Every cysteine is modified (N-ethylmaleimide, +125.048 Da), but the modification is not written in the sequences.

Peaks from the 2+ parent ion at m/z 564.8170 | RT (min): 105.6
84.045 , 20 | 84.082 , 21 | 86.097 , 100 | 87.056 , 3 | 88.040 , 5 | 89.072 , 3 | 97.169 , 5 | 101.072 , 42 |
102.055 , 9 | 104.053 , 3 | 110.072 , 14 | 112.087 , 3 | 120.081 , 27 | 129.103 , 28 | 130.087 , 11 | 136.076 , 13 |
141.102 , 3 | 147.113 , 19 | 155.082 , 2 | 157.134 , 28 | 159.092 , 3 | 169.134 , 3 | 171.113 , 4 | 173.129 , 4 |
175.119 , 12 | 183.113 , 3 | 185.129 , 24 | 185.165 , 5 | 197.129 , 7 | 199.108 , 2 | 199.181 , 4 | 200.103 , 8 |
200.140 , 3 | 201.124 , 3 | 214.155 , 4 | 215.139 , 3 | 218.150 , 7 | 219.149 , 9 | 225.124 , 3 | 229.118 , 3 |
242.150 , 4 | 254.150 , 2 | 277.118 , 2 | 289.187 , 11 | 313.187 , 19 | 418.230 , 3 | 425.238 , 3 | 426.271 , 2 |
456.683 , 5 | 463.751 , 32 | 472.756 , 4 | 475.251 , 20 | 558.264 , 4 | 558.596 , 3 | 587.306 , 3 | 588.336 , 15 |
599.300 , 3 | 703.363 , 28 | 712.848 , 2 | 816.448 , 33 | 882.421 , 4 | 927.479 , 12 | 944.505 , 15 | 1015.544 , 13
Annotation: y1 +K at 147.113; y2 +A at 218.150; y3 +A at 289.187; y4 +E at 418.230; y5 +G at 475.251; y6 +L at 588.336; y7 +D at 703.363; y8 +L at 816.448; y9 +Q at 944.505; y9++ at 472.756; y10 +A at 1015.544; b2 +LA at 185.129; b3 +Q at 313.187; b4 +L at 426.271; y1-H2O at 129.103; y1-NH3 at 130.087; y2-H2O at 200.140; y2-NH3 at 201.124; y9-NH3 at 927.479; y9-H2O++ at 463.751; a2 at 157.134; internal-LG at 171.113; internal-AQ at 200.103; internal-QL-CO at 214.155; internal-LD at 229.118; internal-QL at 242.150; imm E-H2O at 84.045; imm K-NH3 at 84.082; imm L/I at 86.097; imm D at 88.040; imm Q at 101.072; imm E at 102.055
Candidates:
  LAQLDLGEAAK | 99%
Calculated monoisotopic mass: 1127.6186 Da; Share of listed intensity explained: 77%; Bonds covered: 10 of 10; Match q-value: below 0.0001; Protein: tRNA (32-2'-O)-methyltransferase regulator THADA (THADA, Q9VWB9); Location: 797-807; Order not fixed by the main ion series: none

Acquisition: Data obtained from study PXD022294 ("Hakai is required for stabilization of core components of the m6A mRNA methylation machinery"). The sample was sourced from Drosophila melanogaster. Enzyme: trypsin. Instrument: Q Exactive Plus, HCD.